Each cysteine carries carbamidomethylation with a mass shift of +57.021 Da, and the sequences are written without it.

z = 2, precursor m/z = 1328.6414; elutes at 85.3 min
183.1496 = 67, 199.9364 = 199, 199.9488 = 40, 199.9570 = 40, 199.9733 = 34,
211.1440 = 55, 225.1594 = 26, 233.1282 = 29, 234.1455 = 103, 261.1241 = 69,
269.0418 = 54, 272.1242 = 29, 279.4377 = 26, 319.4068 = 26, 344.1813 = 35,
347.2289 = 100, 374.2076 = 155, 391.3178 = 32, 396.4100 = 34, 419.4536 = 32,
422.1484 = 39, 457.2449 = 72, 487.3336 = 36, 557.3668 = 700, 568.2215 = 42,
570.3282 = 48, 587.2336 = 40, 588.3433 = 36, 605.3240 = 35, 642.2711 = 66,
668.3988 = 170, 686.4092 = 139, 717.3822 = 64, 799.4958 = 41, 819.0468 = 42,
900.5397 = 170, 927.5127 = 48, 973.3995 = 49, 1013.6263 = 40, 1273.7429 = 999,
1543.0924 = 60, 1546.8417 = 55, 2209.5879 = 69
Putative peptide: VGDEEGMMNFCIPYITIEPIISK [0.99]
PTMs: only the fixed ones; Chemical formula: C118H186N26O37S3; Cleavages seen: 10 of 22; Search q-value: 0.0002; From protein: Flagellar motor switch protein FliM (fliM, A0A0B7GXU4)
Interpreted peaks:
ion	m/z
y2	234.1455
y3	347.2289
y5	557.3668
y6	686.4092
y7	799.4958
y8	900.5397
y9	1013.6263
y11	1273.7429
b3	272.1242
b6	587.2336
y6-H2O	668.3988
internal-IP-CO	183.1496
internal-IP	211.1440
internal-PY-CO	233.1282
internal-PY	261.1241
internal-TIE	344.1813
internal-IPY	374.2076
internal-NFC	422.1484
internal-PYITI	588.3433
internal-PYITIE	717.3822

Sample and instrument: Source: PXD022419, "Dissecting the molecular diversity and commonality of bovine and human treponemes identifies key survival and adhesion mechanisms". Cleaved with trypsin. The mass spectrometer was Q Exactive.